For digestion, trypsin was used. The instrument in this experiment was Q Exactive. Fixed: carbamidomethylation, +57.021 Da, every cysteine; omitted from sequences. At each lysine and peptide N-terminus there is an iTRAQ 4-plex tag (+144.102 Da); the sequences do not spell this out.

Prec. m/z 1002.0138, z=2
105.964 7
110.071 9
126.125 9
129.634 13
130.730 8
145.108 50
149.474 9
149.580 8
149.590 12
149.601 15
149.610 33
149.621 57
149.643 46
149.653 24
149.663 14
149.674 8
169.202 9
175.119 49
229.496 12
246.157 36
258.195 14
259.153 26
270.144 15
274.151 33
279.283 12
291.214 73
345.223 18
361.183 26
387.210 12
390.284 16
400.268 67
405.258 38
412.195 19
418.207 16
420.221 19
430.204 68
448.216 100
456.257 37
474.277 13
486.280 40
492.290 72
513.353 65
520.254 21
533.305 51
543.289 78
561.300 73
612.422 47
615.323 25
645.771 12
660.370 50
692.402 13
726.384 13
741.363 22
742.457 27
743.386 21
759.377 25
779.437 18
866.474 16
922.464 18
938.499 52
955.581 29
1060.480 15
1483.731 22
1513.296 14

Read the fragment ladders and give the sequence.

The neutral mass calculated from the precursor m/z 1002.0138 and charge 2+ is 2002.013 Da.

y ladder as read from the C-terminus, with water plus a proton (19.018) as the base:
y1 291.214: +272.196 = K(+144.10)
y2 405.258: +114.044 = N
y3 492.290: +87.032 = S
y5 692.402: +200.112 = a gap, perhaps L/I + S, or T + V
y6 779.437: +87.035 = S
y7 866.474: +87.037 = S
Difference between MH+ and the last y ion: 1136.55 = a stretch that the mass alone does not identify

b fragments, read from the N-terminus, starting with one proton (1.007):
b1 274.151: +273.144 = E with the terminal +144.10
b2 361.183: +87.032 = S
b3 448.216: +87.033 = S
b4 561.300: +113.084 = L/I
b5 660.370: +99.070 = V
b7 922.464: +262.094 = a gap, perhaps D + F, or M + M

The complement of y 866.474 lies 215.09 from b 922.464: a gap, perhaps N + T, or Q + S

Putting the steps together: ESSLV<gap 262.094><gap 215.09>SS<gap 200.112>SNK. This is not a full sequence. Mass does not tell L from I, so L stands for either.

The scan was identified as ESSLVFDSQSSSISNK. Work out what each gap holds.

FD weighs 262.095, for the gap of 262.094.
SQ weighs 215.091, for the gap of 215.09.
SI weighs 200.116, for the gap of 200.112.
Total: 2002.010 Da calculated, 2002.013 Da from the precursor.

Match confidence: secure, 99%
Explained peaks: 145.108: tag ion, 246.157: a1, 274.151: b1, 291.214: y1, 361.183: b2, 405.258: y2, 420.221: a3, 430.204: b3-H2O, 448.216: b3, 474.277: y3-H2O, 492.290: y3, 533.305: a4, 543.289: b4-H2O, 561.300: b4, 660.370: b5, 692.402: y5, 779.437: y6, 866.474: y7, 922.464: b7